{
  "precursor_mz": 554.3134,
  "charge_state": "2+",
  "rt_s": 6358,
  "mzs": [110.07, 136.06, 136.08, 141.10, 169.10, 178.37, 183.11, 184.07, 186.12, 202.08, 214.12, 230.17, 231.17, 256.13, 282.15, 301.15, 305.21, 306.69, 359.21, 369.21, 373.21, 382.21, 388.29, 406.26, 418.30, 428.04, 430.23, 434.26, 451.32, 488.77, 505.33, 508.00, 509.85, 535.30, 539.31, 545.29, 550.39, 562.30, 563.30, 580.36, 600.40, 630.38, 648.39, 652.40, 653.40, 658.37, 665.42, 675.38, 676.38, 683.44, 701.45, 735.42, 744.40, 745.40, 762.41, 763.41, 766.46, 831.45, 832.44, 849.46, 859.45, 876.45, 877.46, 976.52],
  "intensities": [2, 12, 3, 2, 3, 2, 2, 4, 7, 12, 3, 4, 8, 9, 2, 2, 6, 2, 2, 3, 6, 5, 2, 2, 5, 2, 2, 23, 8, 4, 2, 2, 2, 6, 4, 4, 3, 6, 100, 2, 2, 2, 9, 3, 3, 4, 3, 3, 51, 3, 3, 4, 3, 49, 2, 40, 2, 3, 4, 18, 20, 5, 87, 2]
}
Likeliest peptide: [TMTpro]-EELSNVL [near certain, 99%]
PTMs: a TMTpro tag on the N-terminus | Formula: C42[13C]7H83N9[15N]2O17 | Calculated mass: 1106.6144 Da | Error: -1.9 ppm | Explained intensity: 77% | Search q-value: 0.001 | Source protein: Large ribosomal subunit protein eL36 (Rpl36, P47964) | Precursor neutral mass: 1106.612 Da | Peptide ends: one end was not made by the enzyme | Order not fixed by the main ion series: none
Ions assigned: 184.07 -> internal SN-H2O; 186.12 -> internal NV-CO; 202.08 -> internal SN; 214.12 -> internal NV; 231.17 -> y2; 301.15 -> internal SNV; 305.21 -> cleaved tag; 406.26 -> a1; 434.26 -> b1; 535.30 -> a2; 545.29 -> b2-H2O; 563.30 -> b2; 648.39 -> a3; 658.37 -> b3-H2O; 676.38 -> b3; 735.42 -> a4; 745.40 -> b4-H2O; 763.41 -> b4; 849.46 -> a5; 859.45 -> b5-H2O; 877.46 -> b5; 976.52 -> b6

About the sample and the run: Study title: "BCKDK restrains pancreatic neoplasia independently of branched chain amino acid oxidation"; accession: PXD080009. This one is from Mus musculus. Mouse pancreas tissue from a KRAS G12D PanIN model was analysed to study the role of BCKDK and BCKDH complex loss in pancreatic neoplasia. Phosphopeptides were enriched and quantified with TMT 16-plex labelling. Digestion protease: trypsin. Tandem mass spectra were obtained on Orbitrap Fusion Lumos by means of HCD fragmentation.